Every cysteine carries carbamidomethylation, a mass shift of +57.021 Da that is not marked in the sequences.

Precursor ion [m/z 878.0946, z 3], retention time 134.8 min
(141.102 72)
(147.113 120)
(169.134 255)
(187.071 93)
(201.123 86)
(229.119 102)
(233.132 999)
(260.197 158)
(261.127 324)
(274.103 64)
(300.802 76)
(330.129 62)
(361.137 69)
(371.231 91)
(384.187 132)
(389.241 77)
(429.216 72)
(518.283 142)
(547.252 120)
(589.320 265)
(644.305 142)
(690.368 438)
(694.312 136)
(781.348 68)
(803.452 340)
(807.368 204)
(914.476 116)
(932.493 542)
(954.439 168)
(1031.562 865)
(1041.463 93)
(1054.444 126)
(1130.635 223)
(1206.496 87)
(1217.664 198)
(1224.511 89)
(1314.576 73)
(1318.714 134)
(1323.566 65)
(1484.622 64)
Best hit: M[+15.9949]IPASQYFSSGETSVVELTAEELK - 99%
Modified residues: oxidation on M1 | Elemental formula: C115H182N26O42S | Calculated monoisotopic mass: 2631.2626 Da | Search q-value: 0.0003
Fragment ions:
(141.102 72) (?)
(147.113 120) (y1)
(169.134 255) (?)
(187.071 93) (GE internal)
(201.123 86) (VE-28 internal)
(229.119 102) (VE internal)
(233.132 999) (a2)
(260.197 158) (y2)
(261.127 324) (b2)
(274.103 64) (SGE internal)
(300.802 76) (?)
(330.129 62) (AEE internal)
(361.137 69) (SSGE internal)
(371.231 91) (y3-18)
(384.187 132) (PASQ internal)
(389.241 77) (y3)
(429.216 72) (b4)
(518.283 142) (y4)
(547.252 120) (PASQY internal)
(589.320 265) (y5)
(644.305 142) (b6)
(690.368 438) (y6)
(694.312 136) (?)
(781.348 68) (?)
(803.452 340) (y7)
(807.368 204) (b7)
(914.476 116) (y8-18)
(932.493 542) (y8)
(954.439 168) (b8)
(1031.562 865) (y9)
(1041.463 93) (b9)
(1054.444 126) (?)
(1130.635 223) (y10)
(1206.496 87) (?)
(1217.664 198) (y11)
(1224.511 89) (?)
(1314.576 73) (b12)
(1318.714 134) (y12)
(1323.566 65) (?)
(1484.622 64) (?)

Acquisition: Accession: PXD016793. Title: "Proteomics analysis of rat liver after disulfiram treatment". The sample derives from Rattus norvegicus. Experimental condition: strain: Sprague-Dawley; material: liver; treatment: none (standard diet alone); dose: 0 mg/kg body weight; medium: standard diet; time: 12 weeks. Protease for the digest: trypsin. Spectra from Q Exactive, fragmentation method HCD.